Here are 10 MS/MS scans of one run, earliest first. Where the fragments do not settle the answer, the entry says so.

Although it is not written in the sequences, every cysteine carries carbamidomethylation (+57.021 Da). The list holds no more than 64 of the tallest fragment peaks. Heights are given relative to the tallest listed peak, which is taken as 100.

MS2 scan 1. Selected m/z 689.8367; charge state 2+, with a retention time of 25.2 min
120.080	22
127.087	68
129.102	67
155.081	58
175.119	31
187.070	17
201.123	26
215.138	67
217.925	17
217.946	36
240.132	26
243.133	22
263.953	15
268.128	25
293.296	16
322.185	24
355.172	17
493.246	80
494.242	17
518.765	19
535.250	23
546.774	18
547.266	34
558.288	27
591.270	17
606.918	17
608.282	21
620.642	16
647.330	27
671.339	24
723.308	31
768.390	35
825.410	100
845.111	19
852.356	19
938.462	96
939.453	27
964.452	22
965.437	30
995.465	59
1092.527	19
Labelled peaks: 175.119 [y(1) +R], 322.185 [y(2) +F], 493.246 [y(4) +GN], 608.282 [y(5) +N[Deamidated]], 723.308 [y(6) +D], 852.356 [y(7) +E], 965.437 [y(8) +I], 547.266 [y(9)++ +K], 120.080 [imm(F)]
Putative IDs:
1. REKIEDN[Deamidated]GNFR, probability 0.98
Formula: C57H91N19O21 | Calculated mass: 1377.6637 Da | Mass error: -3.5 ppm | Bond coverage: 8 of 10

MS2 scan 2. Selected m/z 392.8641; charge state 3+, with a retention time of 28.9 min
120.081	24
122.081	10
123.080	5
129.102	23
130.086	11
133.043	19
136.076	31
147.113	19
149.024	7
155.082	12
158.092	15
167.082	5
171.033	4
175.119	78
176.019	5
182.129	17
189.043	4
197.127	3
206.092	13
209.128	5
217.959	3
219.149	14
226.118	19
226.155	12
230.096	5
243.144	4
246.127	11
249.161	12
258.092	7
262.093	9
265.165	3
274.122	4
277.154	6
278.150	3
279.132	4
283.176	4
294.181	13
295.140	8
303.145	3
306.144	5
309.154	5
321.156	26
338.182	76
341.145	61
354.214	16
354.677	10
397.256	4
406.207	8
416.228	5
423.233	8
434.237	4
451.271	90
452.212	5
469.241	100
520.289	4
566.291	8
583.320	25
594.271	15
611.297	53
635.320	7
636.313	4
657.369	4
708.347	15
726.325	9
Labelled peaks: 175.119 [y(1) +R], 338.182 [y(2) +Y], 611.297 [y(4) +CL], 708.347 [y(5) +P], 354.677 [y(5)++], 226.155 [b(2) +KP], 283.176 [b(3) +G], 354.214 [b(4) +A], 469.241 [b(5) +D], 566.291 [b(6) +P], 726.325 [b(7) +C], 158.092 [y(1)-NH3], 321.156 [y(2)-NH3], 434.237 [y(3)-NH3], 594.271 [y(4)-NH3], 209.128 [b(2)-NH3], 265.165 [b(3)-H2O], 452.212 [b(5)-NH3], 226.118 [b(5)-H2O++], 155.082 [int. PG], 230.096 [int. PC-CO], 246.127 [int. CL-CO], 249.161 [int. LY-CO], 258.092 [int. PC], 274.122 [int. CL], 277.154 [int. LY], 341.145 [int. PGAD], 133.043 [imm(C(cam))], 136.076 [imm(Y)]
Putative IDs:
1. KPGADPCLYR, probability 0.99
Formula: C51H81N15O15S | Calculated mass: 1175.5757 Da | Mass error: -4.5 ppm | Bond coverage: 8 of 9

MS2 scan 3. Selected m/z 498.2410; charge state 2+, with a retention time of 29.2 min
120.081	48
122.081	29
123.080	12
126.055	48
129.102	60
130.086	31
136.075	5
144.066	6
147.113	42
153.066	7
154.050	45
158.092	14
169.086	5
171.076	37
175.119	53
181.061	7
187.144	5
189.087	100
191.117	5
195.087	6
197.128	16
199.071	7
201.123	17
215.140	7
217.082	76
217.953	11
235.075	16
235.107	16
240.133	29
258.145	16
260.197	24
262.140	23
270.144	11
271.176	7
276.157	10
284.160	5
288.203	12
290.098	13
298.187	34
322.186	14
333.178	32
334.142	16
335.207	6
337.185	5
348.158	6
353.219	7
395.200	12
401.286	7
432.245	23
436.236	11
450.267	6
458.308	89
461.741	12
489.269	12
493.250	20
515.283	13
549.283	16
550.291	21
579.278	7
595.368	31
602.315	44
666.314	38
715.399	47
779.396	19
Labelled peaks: 147.113 [y(1) +K], 262.140 [y(2) +D], 333.178 [y(3) +A], 432.245 [y(4) +V], 579.278 [y(5) +M[Oxidation]], 666.314 [y(6) +S], 779.396 [y(7) +L], 217.082 [b(2) +SE], 129.102 [y(1)-H2O], 130.086 [y(1)-NH3], 515.283 [y(5)-CH4SO], 602.315 [y(6)-CH4SO], 715.399 [y(7)-CH4SO], 199.071 [b(2)-H2O], 189.087 [a(2)], 334.142 [int. SM[Oxidation]V], 348.158 [int. LSM[Oxidation]]
Putative IDs:
1. SELSM[Oxidation]VADK, probability 0.99
Formula: C40H70N10O17S | Calculated mass: 994.4641 Da | Mass error: +3.3 ppm | Bond coverage: 7 of 8

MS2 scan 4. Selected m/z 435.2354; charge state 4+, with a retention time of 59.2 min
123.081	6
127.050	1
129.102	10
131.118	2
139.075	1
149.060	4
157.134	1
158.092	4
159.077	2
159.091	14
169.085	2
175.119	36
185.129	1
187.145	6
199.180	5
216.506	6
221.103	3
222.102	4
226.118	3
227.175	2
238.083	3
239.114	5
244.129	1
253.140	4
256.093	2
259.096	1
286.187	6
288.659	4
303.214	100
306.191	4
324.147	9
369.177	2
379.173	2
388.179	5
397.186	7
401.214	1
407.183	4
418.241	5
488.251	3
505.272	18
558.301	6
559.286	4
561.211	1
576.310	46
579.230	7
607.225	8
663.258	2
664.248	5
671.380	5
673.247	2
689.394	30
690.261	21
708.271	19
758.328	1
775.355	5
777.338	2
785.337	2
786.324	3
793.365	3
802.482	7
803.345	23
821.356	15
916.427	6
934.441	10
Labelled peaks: no assignments
Putative IDs: unassigned

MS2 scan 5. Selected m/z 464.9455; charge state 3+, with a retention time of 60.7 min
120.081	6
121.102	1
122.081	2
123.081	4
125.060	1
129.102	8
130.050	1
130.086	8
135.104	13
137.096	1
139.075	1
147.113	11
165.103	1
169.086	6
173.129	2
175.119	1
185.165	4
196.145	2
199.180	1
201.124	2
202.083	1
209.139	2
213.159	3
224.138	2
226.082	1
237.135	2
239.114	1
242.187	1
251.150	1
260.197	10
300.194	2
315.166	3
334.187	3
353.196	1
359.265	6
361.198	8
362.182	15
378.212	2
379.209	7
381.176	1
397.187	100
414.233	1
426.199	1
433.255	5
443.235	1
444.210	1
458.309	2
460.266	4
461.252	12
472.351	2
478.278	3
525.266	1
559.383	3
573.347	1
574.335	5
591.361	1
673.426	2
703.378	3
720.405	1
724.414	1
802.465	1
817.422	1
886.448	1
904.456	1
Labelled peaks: 147.113 [y(1) +K], 260.197 [y(2) +L], 359.265 [y(3) +V], 472.351 [y(4) +L], 559.383 [y(5) +S], 673.426 [y(6) +N], 802.465 [y(7) +E], 379.209 [b(3) +QIH], 478.278 [b(4) +V], 591.361 [b(5) +L], 720.405 [b(6) +E], 129.102 [y(1)-H2O], 130.086 [y(1)-NH3], 242.187 [y(2)-H2O], 224.138 [b(2)-H2O], 361.198 [b(3)-H2O], 362.182 [b(3)-NH3], 460.266 [b(4)-H2O], 573.347 [b(5)-H2O], 574.335 [b(5)-NH3], 703.378 [b(6)-NH3], 817.422 [b(7)-NH3], 904.456 [b(8)-NH3], 300.194 [int. SLV], 315.166 [int. NSL], 414.233 [int. NSLV], 444.210 [int. LENS]
Putative IDs:
1. QIHVLENSLVLK, probability 0.99
Formula: C63H109N17O18 | Calculated mass: 1391.8136 Da | Mass error: +0.7 ppm | Bond coverage: 9 of 11

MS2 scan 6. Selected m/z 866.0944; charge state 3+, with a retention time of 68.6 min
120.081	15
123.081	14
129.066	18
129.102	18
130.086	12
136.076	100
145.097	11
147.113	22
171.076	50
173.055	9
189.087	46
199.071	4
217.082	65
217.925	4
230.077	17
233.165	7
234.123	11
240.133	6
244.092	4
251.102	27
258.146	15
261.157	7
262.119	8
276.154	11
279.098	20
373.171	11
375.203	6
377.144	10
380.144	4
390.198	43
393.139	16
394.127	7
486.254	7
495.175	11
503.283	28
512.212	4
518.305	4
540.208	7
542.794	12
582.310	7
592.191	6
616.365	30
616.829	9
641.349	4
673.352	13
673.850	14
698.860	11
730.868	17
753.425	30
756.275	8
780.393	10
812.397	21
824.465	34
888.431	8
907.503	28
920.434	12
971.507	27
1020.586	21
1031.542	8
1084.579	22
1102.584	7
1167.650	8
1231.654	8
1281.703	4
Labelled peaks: no assignments
Putative IDs: no reliable match

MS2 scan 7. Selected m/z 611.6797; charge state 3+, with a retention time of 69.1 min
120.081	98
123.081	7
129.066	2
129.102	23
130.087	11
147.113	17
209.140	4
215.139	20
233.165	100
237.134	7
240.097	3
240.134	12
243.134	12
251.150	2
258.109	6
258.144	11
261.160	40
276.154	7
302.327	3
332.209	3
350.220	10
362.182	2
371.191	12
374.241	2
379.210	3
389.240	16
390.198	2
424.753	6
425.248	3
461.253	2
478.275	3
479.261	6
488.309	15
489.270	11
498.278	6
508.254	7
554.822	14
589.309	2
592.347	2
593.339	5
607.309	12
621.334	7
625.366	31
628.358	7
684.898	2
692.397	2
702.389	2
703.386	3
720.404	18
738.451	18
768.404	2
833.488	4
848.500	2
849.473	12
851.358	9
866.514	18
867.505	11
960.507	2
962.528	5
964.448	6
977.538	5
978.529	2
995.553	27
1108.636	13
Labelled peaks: 147.113 [y(1) +K], 867.505 [b(7)], 995.553 [b(8) +Q], 498.278 [b(8)++], 129.102 [y(1)-H2O], 130.087 [y(1)-NH3], 593.339 [b(5)-H2O], 425.248 [b(7)-H2O++], 977.538 [b(8)-H2O], 978.529 [b(8)-NH3], 489.270 [b(8)-H2O++], 621.334 [b(10)-H2O++]
Putative IDs:
1. QLLQQKQQYTNQLAK isolated at M+1, probability 0.30
2. TLMKFVQLEGAKPLEK isolated at M+1, probability 0.20
3. something unlisted, probability 0.50
Different peptides fit this precursor.

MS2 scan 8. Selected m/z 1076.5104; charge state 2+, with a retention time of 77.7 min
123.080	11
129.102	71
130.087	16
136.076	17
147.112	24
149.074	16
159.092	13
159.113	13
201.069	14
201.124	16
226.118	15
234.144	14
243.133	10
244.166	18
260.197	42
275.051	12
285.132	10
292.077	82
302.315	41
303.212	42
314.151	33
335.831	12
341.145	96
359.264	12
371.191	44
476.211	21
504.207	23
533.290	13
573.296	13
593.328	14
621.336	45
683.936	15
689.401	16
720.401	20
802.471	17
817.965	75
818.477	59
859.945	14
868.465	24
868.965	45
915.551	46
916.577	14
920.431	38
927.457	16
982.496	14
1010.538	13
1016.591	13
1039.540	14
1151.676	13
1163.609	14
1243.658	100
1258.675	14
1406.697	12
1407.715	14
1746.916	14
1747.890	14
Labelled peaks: 147.112 [y(1) +K], 234.144 [y(2) +S], 533.290 [y(5) +ADL], 920.431 [y(9)], 1243.658 [y(12) +PIL], 1406.697 [y(13) +Y], 292.077 [b(2) +MC], 129.102 [y(1)-H2O], 130.087 [y(1)-NH3], 341.145 [int. PQD], 504.207 [int. PQDY], 136.076 [imm(Y)]
Putative IDs:
1. MCLPQDYPILSGENADLSK isolated at M+1, probability 0.90
Formula: C92H147N23O32S2 | Calculated mass: 2150.0024 Da | Bond coverage: 7 of 18

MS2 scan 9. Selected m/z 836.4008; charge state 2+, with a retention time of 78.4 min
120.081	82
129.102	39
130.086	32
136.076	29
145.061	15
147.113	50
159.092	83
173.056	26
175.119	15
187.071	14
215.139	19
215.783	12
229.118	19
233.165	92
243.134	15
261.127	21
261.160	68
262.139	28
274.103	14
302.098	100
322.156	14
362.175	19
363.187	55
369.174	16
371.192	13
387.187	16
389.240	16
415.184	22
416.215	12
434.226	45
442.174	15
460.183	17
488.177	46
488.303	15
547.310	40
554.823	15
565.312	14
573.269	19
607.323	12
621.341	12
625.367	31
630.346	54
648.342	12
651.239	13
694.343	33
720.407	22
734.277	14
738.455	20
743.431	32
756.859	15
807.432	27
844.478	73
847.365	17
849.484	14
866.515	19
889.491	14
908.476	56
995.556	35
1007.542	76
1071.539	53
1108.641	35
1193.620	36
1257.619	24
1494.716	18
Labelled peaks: 147.113 [y(1) +K], 262.139 [y(2) +D], 363.187 [y(3) +T], 434.226 [y(4) +A], 547.310 [y(5) +L], 694.343 [y(6) +M[Oxidation]], 807.432 [y(7) +I], 908.476 [y(8) +T], 1071.539 [y(9) +Y], 1257.619 [y(10) +W], 229.118 [b(2) +IN[Deamidated]], 415.184 [b(4) +GE], 129.102 [y(1)-H2O], 130.086 [y(1)-NH3], 416.215 [y(4)-H2O], 630.346 [y(6)-CH4SO], 743.431 [y(7)-CH4SO], 844.478 [y(8)-CH4SO], 1007.542 [y(9)-CH4SO], 1193.620 [y(10)-CH4SO], 1494.716 [y(13)-CH4SO], 847.365 [b(7)-H2O], 387.187 [a(4)], 302.098 [int. N[Deamidated]GE], 362.175 [int. TIM[Oxidation]], 488.177 [int. N[Deamidated]GEW], 136.076 [imm(Y)], 159.092 [imm(W)]
Putative IDs:
1. IN[Deamidated]GEWYTIM[Oxidation]LATDK, probability 0.99
Formula: C75H114N16O25S | Calculated mass: 1670.7862 Da | Mass error: +0.5 ppm | Bond coverage: 11 of 13

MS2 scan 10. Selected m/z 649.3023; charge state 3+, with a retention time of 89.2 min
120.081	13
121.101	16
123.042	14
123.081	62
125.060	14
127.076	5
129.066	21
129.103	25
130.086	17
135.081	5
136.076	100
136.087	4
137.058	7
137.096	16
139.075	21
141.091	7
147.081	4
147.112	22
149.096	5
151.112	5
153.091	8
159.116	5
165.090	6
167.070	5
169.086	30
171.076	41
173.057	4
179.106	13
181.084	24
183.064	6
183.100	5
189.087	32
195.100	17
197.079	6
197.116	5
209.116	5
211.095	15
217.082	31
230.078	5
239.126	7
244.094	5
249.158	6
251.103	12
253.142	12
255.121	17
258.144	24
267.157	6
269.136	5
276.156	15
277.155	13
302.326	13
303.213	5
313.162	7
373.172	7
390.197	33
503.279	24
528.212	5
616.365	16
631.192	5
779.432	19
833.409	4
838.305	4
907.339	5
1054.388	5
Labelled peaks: 147.112 [y(1) +K], 276.156 [y(2) +E], 390.197 [y(3) +N], 503.279 [y(4) +I], 616.365 [y(5) +L], 779.432 [y(6) +Y], 217.082 [b(2) +TD], 631.192 [b(5) +YD[Cation:Na]N], 907.339 [b(7) +YI], 1054.388 [b(8) +M[Oxidation]], 129.103 [y(1)-H2O], 130.086 [y(1)-NH3], 258.144 [y(2)-H2O], 373.172 [y(3)-NH3], 189.087 [a(2)], 136.076 [imm(Y)]
Putative IDs:
1. TDYDNYIM[Oxidation]IYLINEK + a sodium ion in place of a proton (+21.982 Da) (site open), probability 0.90

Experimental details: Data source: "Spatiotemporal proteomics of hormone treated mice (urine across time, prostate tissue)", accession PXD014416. Species of origin: Mus musculus. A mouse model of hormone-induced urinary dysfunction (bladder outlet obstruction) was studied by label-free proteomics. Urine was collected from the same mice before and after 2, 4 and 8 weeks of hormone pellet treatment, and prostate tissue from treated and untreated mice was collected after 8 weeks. The sample: material: urine; treatment: untreated (before hormone pellet); time: 0 weeks. Protease: trypsin. Mass spectrometer: Q Exactive. Fragmentation method: HCD.